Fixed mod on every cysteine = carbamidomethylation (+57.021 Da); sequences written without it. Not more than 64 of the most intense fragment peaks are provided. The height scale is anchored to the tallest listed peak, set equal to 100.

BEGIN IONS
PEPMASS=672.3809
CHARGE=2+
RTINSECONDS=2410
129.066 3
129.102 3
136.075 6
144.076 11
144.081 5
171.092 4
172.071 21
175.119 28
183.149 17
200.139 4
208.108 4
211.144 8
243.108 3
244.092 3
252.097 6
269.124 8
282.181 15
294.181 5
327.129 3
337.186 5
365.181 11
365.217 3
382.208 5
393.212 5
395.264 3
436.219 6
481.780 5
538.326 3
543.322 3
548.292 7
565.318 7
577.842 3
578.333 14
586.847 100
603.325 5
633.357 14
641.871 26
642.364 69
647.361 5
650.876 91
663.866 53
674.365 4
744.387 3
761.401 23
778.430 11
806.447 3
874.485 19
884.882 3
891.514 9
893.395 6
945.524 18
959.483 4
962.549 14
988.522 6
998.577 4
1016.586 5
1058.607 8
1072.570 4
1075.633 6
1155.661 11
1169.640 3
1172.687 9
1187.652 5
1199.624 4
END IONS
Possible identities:
- (+43.01)-QPLALNVAYRR	0.99
Modified residues: carbamylation on the N-terminus; Elemental formula: C59H98N20O16; Calculated mass: 1342.7470 Da; Mass error: +0.2 ppm; Protein match: Interleukin enhancer-binding factor 2 (ILF2, Q12905); Taxon: Homo sapiens; Observed mass: 1342.747 Da; Order taken from the database: N6-V7, A8-R10
What each peak is: imm(Y) (136.075) | a1 (144.076) | b1 (172.071) | y1 (175.119) | internal PL-CO (183.149) | internal PL (211.144) | b2-NH3 (252.097) | b2 (269.124) | internal PLA (282.181) | b3-NH3 (365.181) | b3 (382.208) | internal PLAL (395.264) | b4-NH3 (436.219) | y8^2+ (481.780) | y9^2+ (538.326) | y4-NH3 (548.292) | y4 (565.318) | y10-NH3^2+ (578.333) | y10^2+ (586.847) | y5-NH3 (647.361) | precursor-NH3^2+ (663.866) | y6-NH3 (761.401) | y6 (778.430) | y7-NH3 (874.485) | y7 (891.514) | y8-NH3 (945.524) | y8 (962.549) | y9-NH3 (1058.607) | y9 (1075.633) | y10-NH3 (1155.661) | b10 (1169.640) | y10 (1172.687)

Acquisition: Origin (species): Homo sapiens. Recorded for this sample: clinical group: histologically normal; time: fetal; material: testis; extract: basic reversed-phase peptide fractionation; method: basic reversed-phase fractionation, LTQ Orbitrap Elite; fraction: 11. Proteolytic enzyme: trypsin. The spectra were recorded with HCD fragmentation.